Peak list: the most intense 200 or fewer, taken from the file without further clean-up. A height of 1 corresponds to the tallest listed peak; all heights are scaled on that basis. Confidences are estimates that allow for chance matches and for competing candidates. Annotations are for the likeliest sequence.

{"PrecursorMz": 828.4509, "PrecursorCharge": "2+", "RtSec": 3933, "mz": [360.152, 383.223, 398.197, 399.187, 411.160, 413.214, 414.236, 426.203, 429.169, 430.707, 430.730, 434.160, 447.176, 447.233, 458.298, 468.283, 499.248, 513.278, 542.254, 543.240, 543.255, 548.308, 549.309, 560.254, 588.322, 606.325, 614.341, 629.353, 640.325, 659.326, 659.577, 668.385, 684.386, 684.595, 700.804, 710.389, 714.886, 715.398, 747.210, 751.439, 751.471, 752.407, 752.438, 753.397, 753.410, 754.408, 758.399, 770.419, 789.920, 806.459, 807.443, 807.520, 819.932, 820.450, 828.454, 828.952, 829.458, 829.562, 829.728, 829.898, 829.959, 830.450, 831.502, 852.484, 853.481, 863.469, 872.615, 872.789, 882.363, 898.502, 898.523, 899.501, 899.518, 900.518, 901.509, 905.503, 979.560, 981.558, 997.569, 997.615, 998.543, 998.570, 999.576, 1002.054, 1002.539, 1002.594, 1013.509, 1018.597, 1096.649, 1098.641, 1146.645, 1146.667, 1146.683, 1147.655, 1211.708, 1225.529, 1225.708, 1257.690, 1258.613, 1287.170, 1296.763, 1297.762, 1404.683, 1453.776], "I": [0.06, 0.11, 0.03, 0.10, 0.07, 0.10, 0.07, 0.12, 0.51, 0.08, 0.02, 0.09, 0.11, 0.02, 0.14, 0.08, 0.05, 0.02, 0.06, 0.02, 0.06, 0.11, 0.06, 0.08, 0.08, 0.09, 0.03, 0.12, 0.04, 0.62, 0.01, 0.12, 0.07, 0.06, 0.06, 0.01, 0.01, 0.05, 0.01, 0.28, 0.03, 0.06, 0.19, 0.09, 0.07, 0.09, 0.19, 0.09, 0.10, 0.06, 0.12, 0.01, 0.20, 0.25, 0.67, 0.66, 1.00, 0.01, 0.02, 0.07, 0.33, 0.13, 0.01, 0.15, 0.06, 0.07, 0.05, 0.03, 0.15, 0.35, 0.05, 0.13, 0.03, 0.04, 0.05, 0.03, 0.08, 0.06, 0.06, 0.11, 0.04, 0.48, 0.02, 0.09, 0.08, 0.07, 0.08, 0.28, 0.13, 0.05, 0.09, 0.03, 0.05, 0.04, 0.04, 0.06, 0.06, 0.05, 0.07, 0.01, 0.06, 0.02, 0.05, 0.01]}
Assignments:
y7: 751.439
y8: 898.523
y9: 997.569
y10: 1096.649
y12: 1296.763
b3: 360.152
b4: 447.176
b5: 560.254
b6: 659.326
b7: 758.399
b9: 1002.539
y9-H2O: 979.560
b4-H2O: 429.169
b5-H2O: 542.254
b5-NH3: 543.240
precursor-NH3^2: 819.932
precursor^2: 828.454
y7 isotope: 752.438
precursor^2 isotope: 828.952
precursor^2 2nd isotope: 829.458
y12 isotope: 1297.762
Interpretation: [+43.0058]-TSQSLVVFPSHLLGK
Confidence: probable, 85%
PTMs: carbamylation on the N-terminus; Elemental formula: C75H122N20O22; Mass error: -10.3 ppm; Intensity explained: 44%; Cleavages seen: 7 of 14; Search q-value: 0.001; Measured neutral mass: 1654.887 Da; Residues whose order the peaks leave open: T1-Q3, S10-K15

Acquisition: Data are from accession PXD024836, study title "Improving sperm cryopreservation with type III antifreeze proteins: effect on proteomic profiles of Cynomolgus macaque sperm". Experimental condition: organism: Macaca fascicularis; material: sperm. Cleavage enzyme: trypsin. Acquisition was done on timsTOF Pro.